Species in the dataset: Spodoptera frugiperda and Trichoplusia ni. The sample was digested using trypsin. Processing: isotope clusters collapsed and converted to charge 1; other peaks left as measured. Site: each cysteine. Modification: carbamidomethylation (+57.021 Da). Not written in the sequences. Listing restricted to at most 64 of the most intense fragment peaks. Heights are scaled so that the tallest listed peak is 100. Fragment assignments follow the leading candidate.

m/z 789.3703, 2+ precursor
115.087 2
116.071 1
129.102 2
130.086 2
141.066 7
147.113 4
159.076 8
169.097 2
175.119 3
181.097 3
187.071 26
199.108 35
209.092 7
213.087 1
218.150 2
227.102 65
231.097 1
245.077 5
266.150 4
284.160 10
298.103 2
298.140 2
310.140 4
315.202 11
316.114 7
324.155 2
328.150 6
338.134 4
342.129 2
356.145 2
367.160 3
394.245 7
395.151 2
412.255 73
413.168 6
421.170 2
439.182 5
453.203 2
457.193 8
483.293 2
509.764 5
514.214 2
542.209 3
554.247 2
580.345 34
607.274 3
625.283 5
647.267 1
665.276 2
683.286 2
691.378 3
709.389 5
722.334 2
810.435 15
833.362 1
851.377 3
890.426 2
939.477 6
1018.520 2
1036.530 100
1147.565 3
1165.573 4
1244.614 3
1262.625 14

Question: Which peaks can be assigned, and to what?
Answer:
- y1-H2O, 129.102
- y1-NH3, 130.086
- y1, 147.113
- a2, 159.076
- internal PA, 169.097
- b2, 187.071
- internal EP-CO, 199.108
- internal EP-H2O, 209.092
- internal ET-H2O, 213.087
- y2, 218.150
- internal EP, 227.102
- internal ET, 231.097
- internal DE, 245.077
- internal PAP, 266.150
- b3-H2O, 298.103
- internal EPA, 298.140
- internal PET-H2O, 310.140
- y3, 315.202
- b3, 316.114
- internal PEP, 324.155
- internal PET, 328.150
- internal EPE-H2O, 338.134
- internal DEP, 342.129
- internal EPE, 356.145
- y4-H2O, 394.245
- y4, 412.255
- b4, 413.168
- internal EPET, 457.193
- y5, 483.293
- y10-H2O++, 509.764
- a5, 514.214
- b5, 542.209
- internal PEPET, 554.247
- y6, 580.345
- internal PETEPA, 625.283
- internal PEPETE, 683.286
- y7-H2O, 691.378
- y7, 709.389
- y8, 810.435
- y9, 939.477
- y10-H2O, 1018.520
- y10, 1036.530
- y11-H2O, 1147.565
- y11, 1165.573
- y12-H2O, 1244.614
- y12, 1262.625

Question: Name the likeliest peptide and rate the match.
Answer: ADEPEPETEPAPPAK - confident

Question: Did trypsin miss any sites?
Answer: It has none.